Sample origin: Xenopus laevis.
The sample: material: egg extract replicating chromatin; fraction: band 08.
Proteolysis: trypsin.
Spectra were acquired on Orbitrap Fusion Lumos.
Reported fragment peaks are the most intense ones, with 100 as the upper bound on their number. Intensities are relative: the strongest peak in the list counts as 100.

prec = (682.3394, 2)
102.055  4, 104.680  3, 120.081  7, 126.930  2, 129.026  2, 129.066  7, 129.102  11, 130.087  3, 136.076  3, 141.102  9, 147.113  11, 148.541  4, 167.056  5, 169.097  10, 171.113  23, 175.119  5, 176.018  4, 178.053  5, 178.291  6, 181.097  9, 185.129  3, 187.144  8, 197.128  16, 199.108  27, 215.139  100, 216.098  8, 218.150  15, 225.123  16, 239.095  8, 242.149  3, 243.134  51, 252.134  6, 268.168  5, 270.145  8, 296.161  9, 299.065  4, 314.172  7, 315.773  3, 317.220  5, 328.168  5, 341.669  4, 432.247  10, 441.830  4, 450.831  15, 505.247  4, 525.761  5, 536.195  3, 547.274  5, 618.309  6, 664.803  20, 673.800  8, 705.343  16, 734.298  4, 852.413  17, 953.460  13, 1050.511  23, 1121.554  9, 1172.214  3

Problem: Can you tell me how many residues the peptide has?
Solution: A total of 13 residues.

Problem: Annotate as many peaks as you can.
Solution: 215.139 a2, 243.134 b2, 199.108 internal PT, 171.113 internal VA, 1050.511 y10, 852.413 y8, 705.343 y7, 225.123 b2-H2O, 218.150 y2, 953.460 y9, 129.102 y1-H2O, 147.113 y1, 169.097 internal AP, 432.247 y4, 181.097 internal PT-H2O, 1121.554 y11, 296.161 b3-H2O, 141.102 internal AP-CO, 270.145 internal APT, 120.081 F immonium, 314.172 b3, 618.309 y6, 252.134 internal APT-H2O, 525.761 y10²⁺, 547.274 y5, 317.220 y3, 102.055 a1, 130.087 y1-NH3, 185.129 internal IA

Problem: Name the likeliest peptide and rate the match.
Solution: EIAPTFSADDVAK [almost certain]

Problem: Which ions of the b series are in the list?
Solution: b2 and b3.